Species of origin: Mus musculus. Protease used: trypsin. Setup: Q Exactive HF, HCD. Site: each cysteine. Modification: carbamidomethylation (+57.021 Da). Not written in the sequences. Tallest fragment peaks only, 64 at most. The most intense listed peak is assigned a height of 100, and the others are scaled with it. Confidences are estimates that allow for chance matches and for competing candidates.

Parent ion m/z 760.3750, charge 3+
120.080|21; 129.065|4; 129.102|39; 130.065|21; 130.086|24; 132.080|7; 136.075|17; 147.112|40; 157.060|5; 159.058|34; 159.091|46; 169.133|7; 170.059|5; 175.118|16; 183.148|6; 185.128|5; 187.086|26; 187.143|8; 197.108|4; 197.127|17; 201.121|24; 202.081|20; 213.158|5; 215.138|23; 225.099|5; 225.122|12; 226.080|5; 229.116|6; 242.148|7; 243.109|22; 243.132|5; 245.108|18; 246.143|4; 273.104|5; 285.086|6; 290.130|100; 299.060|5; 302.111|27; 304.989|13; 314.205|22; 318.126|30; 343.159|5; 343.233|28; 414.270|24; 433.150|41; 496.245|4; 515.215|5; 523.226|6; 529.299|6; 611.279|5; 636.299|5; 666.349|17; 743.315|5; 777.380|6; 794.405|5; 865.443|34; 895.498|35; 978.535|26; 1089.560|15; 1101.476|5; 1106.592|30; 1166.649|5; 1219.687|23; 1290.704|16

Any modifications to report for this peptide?
No, nothing to report.

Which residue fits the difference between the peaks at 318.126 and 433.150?
Gap of 115.024 observed, consistent with residue mass 115.027 for aspartate (D).

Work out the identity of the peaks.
{"147.112": "y1", "343.233": "y3", "414.270": "y4", "529.299": "y5", "666.349": "y6", "794.405": "y7", "865.443": "y8", "978.535": "y9", "1106.592": "y10", "1219.687": "y11", "1290.704": "y12", "318.126": "b2", "433.150": "b3", "129.102": "y1-18", "130.086": "y1-17", "777.380": "y7-17", "1089.560": "y10-17", "290.130": "a2", "169.133": "int(PV-28)", "185.128": "int(AI)", "197.127": "int(PV)", "201.121": "int(DL-28)", "202.081": "int(NS)", "229.116": "int(DL)", "242.148": "int(IQ)", "243.109": "int(NQ)", "302.111": "int(WD)", "343.159": "int(DLN)", "159.091": "W immonium"}

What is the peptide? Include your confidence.
MWDLNSNQAIQIAQHDAPVK
ID confidence: near certain, 99%
Also possible: none in contention

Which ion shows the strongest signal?
The identity of the m/z 290.130 peak is a2: the first 2 residues (MW), charge 1+, minus CO.

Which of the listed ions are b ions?
b2 and b3.

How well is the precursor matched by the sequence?
Computed m/z 760.3794, giving -5.8 ppm error.

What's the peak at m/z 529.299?
m/z 529.299 represents y5, namely the last 5 residues (DAPVK), charge 1+.